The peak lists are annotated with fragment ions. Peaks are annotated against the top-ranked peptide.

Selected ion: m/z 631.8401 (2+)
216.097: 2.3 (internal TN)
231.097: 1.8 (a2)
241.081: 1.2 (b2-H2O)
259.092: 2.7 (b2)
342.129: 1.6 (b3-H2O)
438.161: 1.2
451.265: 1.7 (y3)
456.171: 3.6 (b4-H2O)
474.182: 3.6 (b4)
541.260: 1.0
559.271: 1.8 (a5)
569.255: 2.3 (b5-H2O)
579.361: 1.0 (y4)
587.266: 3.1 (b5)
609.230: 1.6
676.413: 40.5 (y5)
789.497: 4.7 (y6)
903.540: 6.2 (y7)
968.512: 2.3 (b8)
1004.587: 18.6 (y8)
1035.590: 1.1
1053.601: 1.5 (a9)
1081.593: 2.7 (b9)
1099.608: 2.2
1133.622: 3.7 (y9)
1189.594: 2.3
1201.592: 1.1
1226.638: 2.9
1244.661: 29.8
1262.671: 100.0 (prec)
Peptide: EETNIPKRLY 0.99
Molecular formula: C56H91N15O18
Calculated monoisotopic mass: 1261.6667 Da
Precursor mass error: -0.8 ppm
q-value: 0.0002
Taxon: Homo sapiens
Neutral mass: 1261.666 Da
Order not shown by the fragments: none

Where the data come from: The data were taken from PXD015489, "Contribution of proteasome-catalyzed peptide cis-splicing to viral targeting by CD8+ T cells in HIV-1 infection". Material from Homo sapiens was analysed. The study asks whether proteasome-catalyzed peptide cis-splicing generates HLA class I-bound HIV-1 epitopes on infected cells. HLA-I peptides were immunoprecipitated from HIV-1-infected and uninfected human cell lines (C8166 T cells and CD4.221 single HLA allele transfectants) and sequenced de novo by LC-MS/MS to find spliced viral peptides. Conditions of this sample: strain: C8166; material: T cell line cells; treatment: uninfected; extract: HLA class I-bound peptides (W6/32 immunoprecipitation). The peptides under study were measured in the absence of a protease digestion step. These spectra were measured on Orbitrap Fusion Lumos.